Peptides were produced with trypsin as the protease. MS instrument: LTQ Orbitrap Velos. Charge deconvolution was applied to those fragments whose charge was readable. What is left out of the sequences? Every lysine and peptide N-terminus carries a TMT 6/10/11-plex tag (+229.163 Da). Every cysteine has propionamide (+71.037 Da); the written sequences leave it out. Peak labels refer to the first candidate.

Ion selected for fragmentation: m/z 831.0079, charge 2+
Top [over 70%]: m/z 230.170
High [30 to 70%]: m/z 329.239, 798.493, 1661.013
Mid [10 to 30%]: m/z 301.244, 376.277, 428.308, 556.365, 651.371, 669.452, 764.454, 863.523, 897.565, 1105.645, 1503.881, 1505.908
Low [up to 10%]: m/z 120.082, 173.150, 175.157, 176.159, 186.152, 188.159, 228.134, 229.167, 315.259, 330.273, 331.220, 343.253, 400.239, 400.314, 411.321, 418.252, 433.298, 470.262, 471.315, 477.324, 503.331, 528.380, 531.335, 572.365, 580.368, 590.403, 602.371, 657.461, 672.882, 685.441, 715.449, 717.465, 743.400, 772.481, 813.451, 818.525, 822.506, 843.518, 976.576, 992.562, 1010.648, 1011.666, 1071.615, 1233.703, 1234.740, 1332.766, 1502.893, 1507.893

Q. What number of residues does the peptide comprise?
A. Residue count: 10.

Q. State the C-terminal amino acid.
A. K, that is, lysine.

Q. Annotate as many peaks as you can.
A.
y1	376.28
y2	477.32
y3	651.37
y4	764.45
y5	863.52
y6	992.56
y7	1105.65
y8	1233.70
y9	1332.77
b1	329.24
b2	428.31
b3	556.37
b4	669.45
b5	798.49
b6	897.57
b7	1010.65
a1	301.24
a2	400.31
parent	1661.01
int VQ	228.13
int VQLE	470.26
tag ion	230.17

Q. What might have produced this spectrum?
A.
- VVQLEVLCTK | very high, 99%

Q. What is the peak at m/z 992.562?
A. The ion y6 accounts for m/z 992.562: the last 6 residues (EVLCTK), charge 1+.